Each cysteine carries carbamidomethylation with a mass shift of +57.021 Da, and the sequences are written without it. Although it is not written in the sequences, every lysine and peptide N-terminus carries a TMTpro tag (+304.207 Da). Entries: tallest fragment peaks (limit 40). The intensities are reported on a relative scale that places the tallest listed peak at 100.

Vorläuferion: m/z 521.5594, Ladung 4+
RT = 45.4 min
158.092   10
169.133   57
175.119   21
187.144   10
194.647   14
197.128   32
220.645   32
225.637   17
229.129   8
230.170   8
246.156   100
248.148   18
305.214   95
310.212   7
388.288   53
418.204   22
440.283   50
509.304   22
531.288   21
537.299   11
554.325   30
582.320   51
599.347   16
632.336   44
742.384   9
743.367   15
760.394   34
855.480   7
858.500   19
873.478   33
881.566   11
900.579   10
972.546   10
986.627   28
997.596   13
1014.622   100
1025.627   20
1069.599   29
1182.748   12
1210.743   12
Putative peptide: NYKPVLQTIGDAR
P(correct): 99%
PTMs: only the fixed ones
Calculated monoisotopic mass: 2082.2083 Da
Error: +0.1 ppm
Residues whose order the peaks leave open: N1-Y2, G10-D11
Ion assignments:
  246.156 y2
  1014.622 b3
  305.214 cleaved tag
  169.133 PV-CO internal
  582.320 b2
  632.336 y6
  760.394 y7
  873.478 y8
  197.128 PV internal
  554.325 a2
  1069.599 y10
  986.627 a3
  418.204 y4
  175.119 y1
  531.288 y5
  743.367 y7-NH3
  997.596 b3-NH3
  1210.743 b5
  1182.748 a5
  972.546 y9
  158.092 y1-NH3
  742.384 y7-H2O
  229.129 y2-NH3
  310.212 PVL internal

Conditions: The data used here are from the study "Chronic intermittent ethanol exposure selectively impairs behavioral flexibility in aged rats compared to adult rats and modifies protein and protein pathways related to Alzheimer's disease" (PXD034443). Organism of origin: Rattus norvegicus. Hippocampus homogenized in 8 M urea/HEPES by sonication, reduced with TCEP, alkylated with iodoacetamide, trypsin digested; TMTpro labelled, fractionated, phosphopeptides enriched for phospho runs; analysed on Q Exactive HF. The sample: material: hippocampus; time: young adult (8 weeks old at start); tmt mix: ethanol gavage and water gavage rats; fraction: 15. enzyme=trypsin. Acquisition instrument: Q Exactive HF.